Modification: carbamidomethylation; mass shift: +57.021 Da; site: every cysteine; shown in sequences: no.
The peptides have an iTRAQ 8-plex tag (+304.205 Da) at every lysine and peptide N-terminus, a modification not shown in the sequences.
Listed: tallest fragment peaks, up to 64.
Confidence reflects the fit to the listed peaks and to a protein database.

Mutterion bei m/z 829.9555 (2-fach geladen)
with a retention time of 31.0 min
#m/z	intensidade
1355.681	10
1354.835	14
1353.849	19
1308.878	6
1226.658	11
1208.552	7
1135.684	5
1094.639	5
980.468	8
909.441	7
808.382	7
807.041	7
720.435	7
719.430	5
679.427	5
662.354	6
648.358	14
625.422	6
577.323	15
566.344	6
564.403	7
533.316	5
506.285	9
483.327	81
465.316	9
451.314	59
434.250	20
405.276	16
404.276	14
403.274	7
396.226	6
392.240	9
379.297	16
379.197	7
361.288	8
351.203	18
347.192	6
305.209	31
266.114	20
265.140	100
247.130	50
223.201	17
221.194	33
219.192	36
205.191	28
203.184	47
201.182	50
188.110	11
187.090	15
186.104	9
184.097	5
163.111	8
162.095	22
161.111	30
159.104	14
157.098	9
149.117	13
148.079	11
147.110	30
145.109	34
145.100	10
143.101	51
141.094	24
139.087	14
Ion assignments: whole tag 305.209, b1 392.240, y1 451.314, b2 506.285, y2 566.344, b3 577.323, b4 648.358, y3 679.427, b5 808.382, b6 909.441, b7 980.468
Hits:
- SNAACTALDK (probable, 90%)
Elemental formula: C55[13C]14H119N19[15N]2O23S; Explained intensity: 14%; Bonds covered: 9 of 9; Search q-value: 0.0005; Protein: Myosin heavy chain 8 (MYH8, A0A8W4FM10); Protein's organism: Sus scrofa; Order not fixed by the main ion series: none

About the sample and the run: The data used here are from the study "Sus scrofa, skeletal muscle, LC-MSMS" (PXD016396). Sample origin: Sus scrofa domesticus. Recorded for this sample: run type: fraction series; strain: Duroc x Landrace x Large White crossbred; material: longissimus dorsi skeletal muscle; multiplexed diets: control (1.31% lysine), lysine deficiency (0.83% lysine), lysine rescue, pooled reference; fraction: 10. The protease used was trypsin. Spectra from Orbitrap Fusion, fragmentation method HCD.